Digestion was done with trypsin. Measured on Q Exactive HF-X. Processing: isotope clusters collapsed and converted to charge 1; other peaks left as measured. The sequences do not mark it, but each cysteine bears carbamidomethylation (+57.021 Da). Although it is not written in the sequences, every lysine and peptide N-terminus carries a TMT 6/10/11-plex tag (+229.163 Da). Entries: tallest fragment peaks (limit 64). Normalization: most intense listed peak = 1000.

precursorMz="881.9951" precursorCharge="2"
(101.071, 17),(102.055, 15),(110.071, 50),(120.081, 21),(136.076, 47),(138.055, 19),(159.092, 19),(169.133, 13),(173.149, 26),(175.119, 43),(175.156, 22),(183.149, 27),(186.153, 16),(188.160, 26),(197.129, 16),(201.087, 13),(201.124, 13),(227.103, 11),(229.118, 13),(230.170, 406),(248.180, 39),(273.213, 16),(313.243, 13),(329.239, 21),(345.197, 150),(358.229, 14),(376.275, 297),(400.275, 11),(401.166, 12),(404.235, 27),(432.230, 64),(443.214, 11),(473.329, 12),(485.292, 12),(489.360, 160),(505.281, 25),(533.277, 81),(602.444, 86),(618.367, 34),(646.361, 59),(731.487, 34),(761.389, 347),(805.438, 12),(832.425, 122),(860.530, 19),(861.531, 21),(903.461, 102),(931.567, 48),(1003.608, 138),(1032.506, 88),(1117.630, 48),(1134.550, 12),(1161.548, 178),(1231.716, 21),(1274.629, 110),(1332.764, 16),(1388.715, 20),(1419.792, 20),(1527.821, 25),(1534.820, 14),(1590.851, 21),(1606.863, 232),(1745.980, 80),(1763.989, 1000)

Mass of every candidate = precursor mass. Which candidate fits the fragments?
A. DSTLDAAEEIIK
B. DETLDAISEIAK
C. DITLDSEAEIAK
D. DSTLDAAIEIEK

A, that is, DSTLDAAEEIIK. Compare the matched b and y ions: 17 for A, 2 for B, 2 for C and 11 for D.

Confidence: confident, 99%
What each peak is:
  102.055 imm(E)
  201.087 internal AE
  201.124 internal LD-CO
  229.118 internal LD
  230.170 whole tag
  345.197 b1
  376.275 y1
  401.166 internal AAEE
  404.235 a2
  432.230 b2
  443.214 internal AEEI
  489.360 y2
  505.281 a3
  533.277 b3
  602.444 y3
  618.367 a4
  646.361 b4
  731.487 y4
  761.389 b5
  832.425 b6
  860.530 y5
  903.461 b7
  931.567 y6
  1032.506 b8
  1117.630 y8
  1161.548 b9
  1274.629 b10